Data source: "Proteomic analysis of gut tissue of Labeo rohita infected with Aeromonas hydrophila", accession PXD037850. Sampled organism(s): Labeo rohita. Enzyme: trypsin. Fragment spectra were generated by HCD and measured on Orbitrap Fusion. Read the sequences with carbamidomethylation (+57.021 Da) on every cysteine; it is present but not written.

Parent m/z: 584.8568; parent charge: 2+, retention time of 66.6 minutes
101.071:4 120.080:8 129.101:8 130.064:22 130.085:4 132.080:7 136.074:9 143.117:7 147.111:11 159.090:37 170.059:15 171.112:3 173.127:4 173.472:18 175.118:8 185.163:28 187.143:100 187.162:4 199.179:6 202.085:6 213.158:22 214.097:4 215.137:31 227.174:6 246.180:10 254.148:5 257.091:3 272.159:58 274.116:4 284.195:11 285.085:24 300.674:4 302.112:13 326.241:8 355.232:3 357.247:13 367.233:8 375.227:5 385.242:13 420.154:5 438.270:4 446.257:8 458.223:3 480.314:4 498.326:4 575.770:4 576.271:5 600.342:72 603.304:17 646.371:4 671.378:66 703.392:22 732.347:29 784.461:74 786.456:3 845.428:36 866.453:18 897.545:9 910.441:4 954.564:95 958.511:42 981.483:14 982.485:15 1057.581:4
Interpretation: TLGLLAPQSLR
P(correct): 99%
Modified residues: none
Mass error: +1.3 ppm
Order taken from the database: T1-L2, P7-L10
Identified fragments:
| m/z | ion |
|---|---|
| 175.118 | y1+ |
| 600.342 | y5+ |
| 300.674 | y5++ |
| 671.378 | y6+ |
| 784.461 | y7+ |
| 897.545 | y8+ |
| 954.564 | y9+ |
| 215.137 | b2+ |
| 272.159 | b3+ |
| 385.242 | b4+ |
| 498.326 | b5+ |
| 254.148 | b3-H2O+ |
| 367.233 | b4-H2O+ |
| 480.314 | b5-H2O+ |
| 187.143 | a2+ |
| 357.247 | a4+ |
| 143.117 | internal LG-CO |
| 171.112 | internal LG |
| 199.179 | internal LL-CO |
| 227.174 | internal LL |
| 284.195 | internal LGL |
| 355.232 | internal GLLA |
| 101.071 | Q immonium |
Another precursor seems to contribute: WDYGSLAEVK, 2+, precursor 584.29. Ions: y1+ 147.111, y2+ 246.180, b2+ 302.112, y4+ 446.257, y6+ 646.371, y7+ 703.392, y8+ 866.453, y9+ 981.483